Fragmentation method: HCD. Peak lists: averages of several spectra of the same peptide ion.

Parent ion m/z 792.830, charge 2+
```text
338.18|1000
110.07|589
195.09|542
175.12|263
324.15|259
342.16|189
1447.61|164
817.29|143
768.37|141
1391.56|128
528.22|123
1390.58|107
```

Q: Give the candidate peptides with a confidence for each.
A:
  HGFADC[+57.0215]EPFADYR | 99%

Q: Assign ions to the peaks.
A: [(110.07, "immonium H"), (175.12, "y1+"), (195.09, "b2+"), (324.15, "b3-H2O+"), (338.18, "y2+"), (342.16, "b3+"), (528.22, "b5+"), (768.37, "y6+"), (817.29, "b7+"), (1390.58, "y11+"), (1447.61, "y12+")]